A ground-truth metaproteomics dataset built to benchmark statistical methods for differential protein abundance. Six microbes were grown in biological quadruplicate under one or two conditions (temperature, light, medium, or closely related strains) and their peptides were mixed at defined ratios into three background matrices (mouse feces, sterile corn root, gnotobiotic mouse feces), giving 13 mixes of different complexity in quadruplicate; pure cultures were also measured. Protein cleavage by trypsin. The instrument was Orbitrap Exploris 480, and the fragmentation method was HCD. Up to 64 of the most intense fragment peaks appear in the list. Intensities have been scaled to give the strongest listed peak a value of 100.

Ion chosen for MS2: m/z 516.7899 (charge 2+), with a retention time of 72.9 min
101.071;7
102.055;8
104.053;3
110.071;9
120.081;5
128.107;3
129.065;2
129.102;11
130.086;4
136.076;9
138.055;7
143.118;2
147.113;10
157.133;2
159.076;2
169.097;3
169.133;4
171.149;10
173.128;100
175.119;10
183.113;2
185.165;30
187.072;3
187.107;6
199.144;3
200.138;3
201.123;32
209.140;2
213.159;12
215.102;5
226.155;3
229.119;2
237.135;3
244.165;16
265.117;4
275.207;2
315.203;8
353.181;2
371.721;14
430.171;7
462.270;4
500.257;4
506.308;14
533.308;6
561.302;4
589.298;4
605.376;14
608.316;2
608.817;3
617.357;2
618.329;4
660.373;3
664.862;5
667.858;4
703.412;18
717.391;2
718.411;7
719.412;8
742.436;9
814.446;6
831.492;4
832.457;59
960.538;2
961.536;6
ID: TVEGLAFAPK
Conf.: very strong
Explained intensity: 53%
Cleavages seen: 7 of 9
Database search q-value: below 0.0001
Residues the ladder does not order: T1-V2, G4-L5
Fragment matches: 173.13 [a2], 832.46 [y8], 201.12 [b2], 703.41 [y7], 244.17 [y2], 129.10 [y1-H2O], 147.11 [y1], 315.20 [y3], 102.06 [E immonium], 533.31 [y5], 814.45 [y8-H2O], 120.08 [F immonium], 462.27 [y4], 130.09 [y1-NH3], 187.07 [internal EG], 169.10 [internal AP], 226.16 [y2-H2O], 183.11 [b2-H2O], 229.12 [internal VE], 159.08 [internal EG-CO]
Likely also present: IVVDGTELTNDLKK, charge 3, m/z 515.62; its peaks: 213.16 [b2], 275.21 [y2], 617.36 [y5], 718.41 [y6], 831.49 [y7], 960.54 [y8]